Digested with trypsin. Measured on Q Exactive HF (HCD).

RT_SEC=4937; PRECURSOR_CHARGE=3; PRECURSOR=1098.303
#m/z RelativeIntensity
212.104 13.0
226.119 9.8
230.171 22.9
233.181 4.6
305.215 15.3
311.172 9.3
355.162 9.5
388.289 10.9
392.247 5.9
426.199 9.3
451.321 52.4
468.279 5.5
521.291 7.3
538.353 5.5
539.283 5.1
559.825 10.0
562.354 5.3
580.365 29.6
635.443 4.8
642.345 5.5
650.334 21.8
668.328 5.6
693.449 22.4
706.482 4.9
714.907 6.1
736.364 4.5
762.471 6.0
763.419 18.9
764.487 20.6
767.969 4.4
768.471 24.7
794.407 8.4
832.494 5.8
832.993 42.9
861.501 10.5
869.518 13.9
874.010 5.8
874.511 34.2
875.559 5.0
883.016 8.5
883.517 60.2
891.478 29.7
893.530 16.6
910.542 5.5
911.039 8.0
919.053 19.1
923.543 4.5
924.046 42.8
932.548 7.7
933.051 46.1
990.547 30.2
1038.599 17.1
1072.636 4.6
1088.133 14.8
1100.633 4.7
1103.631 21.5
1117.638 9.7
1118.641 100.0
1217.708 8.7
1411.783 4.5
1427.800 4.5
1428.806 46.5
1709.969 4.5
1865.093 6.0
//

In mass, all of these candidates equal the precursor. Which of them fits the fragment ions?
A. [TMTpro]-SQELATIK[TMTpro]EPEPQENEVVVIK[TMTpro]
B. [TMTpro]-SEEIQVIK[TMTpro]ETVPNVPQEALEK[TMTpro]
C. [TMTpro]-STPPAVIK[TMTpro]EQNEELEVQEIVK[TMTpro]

The answer is B, [TMTpro]-SEEIQVIK[TMTpro]ETVPNVPQEALEK[TMTpro].

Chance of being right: 0.99
Matched peaks: 212.104 int PN, 226.119 int PQ, 305.215 whole tag, 311.172 int VPN, 355.162 int PQE, 392.247 b1, 426.199 int PQEA, 451.321 y1, 521.291 b2, 539.283 int PQEAL, 559.825 y7++, 562.354 y2-H2O, 580.365 y2, 650.334 b3, 668.328 int PQEALE, 693.449 y3, 714.907 y10++, 762.471 int K[TMTpro]ETV, 763.419 b4, 764.487 y4, 768.471 b8++, 832.993 b9++, 874.511 b10-H2O++, 883.517 b10++, 891.478 b5, 893.530 y5, 924.046 b11-H2O++, 933.051 b11++, 990.547 b6, 1038.599 b13++, 1088.133 b14++, 1100.633 y7-H2O, 1103.631 b7, 1118.641 y7, 1217.708 y8, 1411.783 y10-NH3, 1428.806 y10, 1865.093 b11